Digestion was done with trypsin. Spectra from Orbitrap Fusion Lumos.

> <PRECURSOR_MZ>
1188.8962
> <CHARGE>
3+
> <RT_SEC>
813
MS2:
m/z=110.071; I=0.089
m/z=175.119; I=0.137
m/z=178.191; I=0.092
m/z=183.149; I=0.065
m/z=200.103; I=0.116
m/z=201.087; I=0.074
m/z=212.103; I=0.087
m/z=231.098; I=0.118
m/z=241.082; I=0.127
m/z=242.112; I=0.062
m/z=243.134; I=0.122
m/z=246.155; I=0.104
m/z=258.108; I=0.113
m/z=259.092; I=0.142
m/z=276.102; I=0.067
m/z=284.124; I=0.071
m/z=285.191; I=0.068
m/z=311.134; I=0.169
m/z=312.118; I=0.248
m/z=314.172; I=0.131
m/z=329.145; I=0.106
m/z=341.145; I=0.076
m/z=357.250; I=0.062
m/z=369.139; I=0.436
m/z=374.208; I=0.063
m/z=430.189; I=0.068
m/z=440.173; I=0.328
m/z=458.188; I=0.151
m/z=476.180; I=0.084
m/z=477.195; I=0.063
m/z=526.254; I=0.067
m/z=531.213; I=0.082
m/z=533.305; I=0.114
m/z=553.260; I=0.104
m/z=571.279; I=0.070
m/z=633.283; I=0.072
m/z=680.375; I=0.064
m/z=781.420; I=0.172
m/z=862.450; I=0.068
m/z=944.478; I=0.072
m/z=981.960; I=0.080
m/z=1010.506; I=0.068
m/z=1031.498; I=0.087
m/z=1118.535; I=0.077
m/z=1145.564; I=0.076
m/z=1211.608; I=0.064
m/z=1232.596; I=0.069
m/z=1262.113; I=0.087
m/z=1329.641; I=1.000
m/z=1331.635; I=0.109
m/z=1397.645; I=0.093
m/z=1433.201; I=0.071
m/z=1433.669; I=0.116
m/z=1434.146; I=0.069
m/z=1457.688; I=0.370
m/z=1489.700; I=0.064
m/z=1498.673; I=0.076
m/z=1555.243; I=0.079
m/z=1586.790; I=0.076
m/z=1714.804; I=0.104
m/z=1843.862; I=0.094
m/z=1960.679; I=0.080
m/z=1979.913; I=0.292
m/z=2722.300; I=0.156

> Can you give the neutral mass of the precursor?
Using (m/z − 1.00728) × 3, the mass is 3563.667 Da.

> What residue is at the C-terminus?
The residue is arginine (R).

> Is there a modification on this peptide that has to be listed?
No, none.

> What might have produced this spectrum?
EEAGALEAASDVDLTLHQQEGAPNSSYTFSSIAR, 99%

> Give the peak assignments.
110.071: immonium H | 175.119: y1 | 200.103: internal AGA | 201.087: internal EA | 212.103: internal PN | 231.098: a2 | 241.082: b2-H2O | 243.134: internal LE | 246.155: y2 | 258.108: internal QE | 259.092: b2 | 312.118: b3-H2O | 314.172: internal ALE | 329.145: internal EAGA | 369.139: b4-H2O | 440.173: b5-H2O | 458.188: b5 | 533.305: y5 | 553.260: b6-H2O | 571.279: b6 | 680.375: y6 | 781.420: y7 | 944.478: y8 | 981.960: y18-NH3++ | 1031.498: y9 | 1118.535: y10 | 1145.564: y21-NH3++ | 1211.608: y22++ | 1232.596: y11 | 1329.641: y12 | 1397.645: y26++ | 1433.201: y27++ | 1434.146: b28-H2O++ | 1457.688: y14 | 1714.804: y16 | 1979.913: y18

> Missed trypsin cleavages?
Missed sites: 0.